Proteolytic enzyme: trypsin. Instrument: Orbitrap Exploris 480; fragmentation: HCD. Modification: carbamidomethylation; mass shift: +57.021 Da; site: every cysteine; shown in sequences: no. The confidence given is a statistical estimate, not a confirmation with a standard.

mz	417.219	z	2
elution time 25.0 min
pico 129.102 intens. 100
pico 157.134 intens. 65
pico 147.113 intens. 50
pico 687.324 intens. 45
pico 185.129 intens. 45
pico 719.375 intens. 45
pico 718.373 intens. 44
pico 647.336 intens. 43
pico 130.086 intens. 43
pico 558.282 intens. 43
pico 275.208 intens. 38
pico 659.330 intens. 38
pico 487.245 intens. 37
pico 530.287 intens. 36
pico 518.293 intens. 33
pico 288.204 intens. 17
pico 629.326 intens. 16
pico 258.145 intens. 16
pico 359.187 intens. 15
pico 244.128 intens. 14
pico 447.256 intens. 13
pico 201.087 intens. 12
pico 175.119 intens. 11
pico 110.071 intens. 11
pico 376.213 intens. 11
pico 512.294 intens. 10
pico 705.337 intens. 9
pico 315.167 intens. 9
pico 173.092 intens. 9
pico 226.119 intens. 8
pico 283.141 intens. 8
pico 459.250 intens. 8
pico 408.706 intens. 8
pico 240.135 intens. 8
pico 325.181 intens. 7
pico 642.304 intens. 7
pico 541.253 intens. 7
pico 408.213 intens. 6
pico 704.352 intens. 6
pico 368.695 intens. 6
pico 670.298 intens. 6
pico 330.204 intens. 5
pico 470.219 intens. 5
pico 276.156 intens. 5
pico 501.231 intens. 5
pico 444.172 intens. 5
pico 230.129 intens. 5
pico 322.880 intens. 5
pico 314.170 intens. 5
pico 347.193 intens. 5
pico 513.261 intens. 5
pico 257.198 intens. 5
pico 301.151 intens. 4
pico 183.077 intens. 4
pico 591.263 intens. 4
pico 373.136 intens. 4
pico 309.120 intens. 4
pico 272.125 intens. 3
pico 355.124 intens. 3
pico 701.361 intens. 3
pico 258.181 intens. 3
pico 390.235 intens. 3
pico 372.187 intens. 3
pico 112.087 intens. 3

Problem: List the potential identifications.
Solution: RAMQAEK
Certainty: 95%

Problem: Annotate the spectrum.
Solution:
  112.087 Imm-R-NH3
  129.102 y1-H2O
  130.086 y1-NH3
  147.113 y1
  244.128 b4++
  258.145 y2-H2O
  276.156 y2
  347.193 y3
  359.187 b3
  408.213 p-H2O++
  408.706 p-NH3++
  459.250 a4
  470.219 b4-NH3
  487.245 b4
  530.287 a5
  541.253 b5-NH3
  558.282 b5
  659.330 a6
  670.298 b6-NH3
  687.324 b6